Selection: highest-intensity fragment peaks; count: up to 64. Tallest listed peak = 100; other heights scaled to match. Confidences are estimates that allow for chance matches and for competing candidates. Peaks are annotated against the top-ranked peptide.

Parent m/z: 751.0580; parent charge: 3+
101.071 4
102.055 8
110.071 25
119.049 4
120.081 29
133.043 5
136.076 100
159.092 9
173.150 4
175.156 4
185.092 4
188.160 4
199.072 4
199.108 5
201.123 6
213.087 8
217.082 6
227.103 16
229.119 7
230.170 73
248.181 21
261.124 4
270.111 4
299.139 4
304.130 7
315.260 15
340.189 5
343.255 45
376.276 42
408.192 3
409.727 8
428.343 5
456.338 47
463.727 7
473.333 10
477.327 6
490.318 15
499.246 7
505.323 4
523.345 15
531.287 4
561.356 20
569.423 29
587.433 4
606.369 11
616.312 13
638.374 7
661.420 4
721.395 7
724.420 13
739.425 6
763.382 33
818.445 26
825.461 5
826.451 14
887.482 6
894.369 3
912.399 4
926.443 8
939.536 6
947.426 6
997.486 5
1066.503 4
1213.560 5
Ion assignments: 376.276 [y1 +K[TMT6plex]]; 523.345 [y2 +F]; 638.374 [y3 +N[Deamidated]]; 739.425 [y4 +T]; 826.451 [y5 +S]; 939.536 [y6 +L]; 616.312 [b4]; 763.382 [b5 +F]; 926.443 [b6 +Y]; 997.486 [b7 +A]; 1213.560 [b9 +SE]; 1066.503 [b8-H2O]; 102.055 [immonium E]; 120.081 [immonium F]; 136.076 [immonium Y]; 230.170 [intact tag]
Best match: [TMT6plex]-DAEAFYASEVLSTN[Deamidated]FK[TMT6plex]
Chance of being right: 99%
Modifications: a TMT 6/10/11-plex tag on the N-terminus, deamidation on N14 and a TMT 6/10/11-plex tag on K16; Precursor mass error: +2.7 ppm; Explained intensity: 44%; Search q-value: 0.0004; Measured neutral mass: 2250.152 Da; Order not shown by the fragments: D1-A4, S8-E9

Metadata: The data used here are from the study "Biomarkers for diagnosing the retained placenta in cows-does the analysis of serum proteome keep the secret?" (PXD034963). Organism of origin: Bos taurus. Sample conditions: material: serum; time: 12-24 h after calving; mixed groups: retained placenta and physiologic puerperium samples plus pooled internal standard. Proteolysis: trypsin. These spectra were measured on Q Exactive.